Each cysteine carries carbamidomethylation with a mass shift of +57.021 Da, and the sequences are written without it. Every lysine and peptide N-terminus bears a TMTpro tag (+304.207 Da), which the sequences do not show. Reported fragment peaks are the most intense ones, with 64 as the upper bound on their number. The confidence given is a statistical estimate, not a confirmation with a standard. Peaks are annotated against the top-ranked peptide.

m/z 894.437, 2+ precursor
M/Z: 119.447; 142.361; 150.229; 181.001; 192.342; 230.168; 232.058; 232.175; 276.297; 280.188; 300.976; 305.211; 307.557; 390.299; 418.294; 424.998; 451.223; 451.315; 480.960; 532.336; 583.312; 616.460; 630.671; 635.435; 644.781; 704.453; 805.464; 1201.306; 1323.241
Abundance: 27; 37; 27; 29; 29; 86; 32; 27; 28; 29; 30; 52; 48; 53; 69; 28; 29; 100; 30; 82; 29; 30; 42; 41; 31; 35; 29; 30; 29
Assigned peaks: {"451.315": "y1", "635.435": "y3", "418.294": "b1", "532.336": "b2", "704.453": "y4-H3PO4", "390.299": "a1"}
Candidates, best first:
  INAS(+79.97)TDS(+79.97)LAK (likely, 75%)
  INAST(+79.97)DS(+79.97)LAK (unlikely, 20%)
The fragments leave the site open.
From protein: A-kinase anchor protein 4 (AKAP4, Q5JQC9) | Location: 533-542 | Taxon: Homo sapiens

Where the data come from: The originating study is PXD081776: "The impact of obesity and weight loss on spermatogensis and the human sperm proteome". Derived from Homo sapiens. Sonication, trypsin digestion (S-trap), TMTpro labelling with global internal standard, Fe(III)-NTA phosphopeptide enrichment, high-pH fractionation, nanoLC (180 min gradient) on Q Exactive HF-X. Cleavage enzyme: trypsin. The spectra were recorded with HCD fragmentation.